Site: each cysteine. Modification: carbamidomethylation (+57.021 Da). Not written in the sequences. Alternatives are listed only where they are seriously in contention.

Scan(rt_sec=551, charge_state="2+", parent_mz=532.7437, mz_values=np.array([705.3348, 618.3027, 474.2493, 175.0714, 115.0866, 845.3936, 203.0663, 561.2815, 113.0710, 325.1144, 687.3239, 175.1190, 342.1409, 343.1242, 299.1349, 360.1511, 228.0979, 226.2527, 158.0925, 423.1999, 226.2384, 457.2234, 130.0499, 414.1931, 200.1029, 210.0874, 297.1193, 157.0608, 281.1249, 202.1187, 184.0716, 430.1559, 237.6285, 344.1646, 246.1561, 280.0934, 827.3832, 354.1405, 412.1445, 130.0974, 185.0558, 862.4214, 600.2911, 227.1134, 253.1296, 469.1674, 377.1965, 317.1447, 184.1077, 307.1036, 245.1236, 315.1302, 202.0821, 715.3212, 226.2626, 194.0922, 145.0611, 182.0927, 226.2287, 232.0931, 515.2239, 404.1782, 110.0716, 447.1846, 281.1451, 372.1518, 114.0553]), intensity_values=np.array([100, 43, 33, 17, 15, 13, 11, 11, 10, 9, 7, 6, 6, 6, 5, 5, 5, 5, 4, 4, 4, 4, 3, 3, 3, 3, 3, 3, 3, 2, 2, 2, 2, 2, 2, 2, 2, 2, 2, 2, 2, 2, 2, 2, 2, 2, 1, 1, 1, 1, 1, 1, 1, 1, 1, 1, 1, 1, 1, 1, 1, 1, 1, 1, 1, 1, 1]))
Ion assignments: 145.0611 (int. SG) | 158.0925 (y1-NH3) | 175.0714 (a2) | 175.1190 (y1) | 185.0558 (b2-H2O) | 203.0663 (b2) | 227.1134 (int. SR(+0.98)-H2O) | 232.0931 (int. SGS) | 245.1236 (int. SR(+0.98)) | 246.1561 (y2) | 281.1451 (y5²⁺) | 342.1409 (b3-H2O) | 343.1242 (b3-NH3) | 344.1646 (y7-H2O²⁺) | 360.1511 (b3) | 377.1965 (y3) | 423.1999 (y8-NH3²⁺) | 430.1559 (b4-NH3) | 447.1846 (b4) | 457.2234 (y4-NH3) | 474.2493 (y4) | 561.2815 (y5) | 600.2911 (y6-H2O) | 618.3027 (y6) | 687.3239 (y7-H2O) | 705.3348 (y7) | 845.3936 (y8-NH3) | 862.4214 (y8)
Top candidate: DSR(+0.98)SGSPMAR (fairly confident, 90%)
Modifications: citrullination on R3 | Calculated monoisotopic mass: 1063.4717 Da | Share of listed intensity explained: 72% | Cleavages seen: 8 of 9 | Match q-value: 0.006

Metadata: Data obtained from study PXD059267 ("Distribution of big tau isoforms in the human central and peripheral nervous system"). Sample from Homo sapiens. Experimental condition: material: spinal cord. The peptides come from proteins digested with trypsin. Fragmentation by HCD; spectra measured on Orbitrap Exploris 480.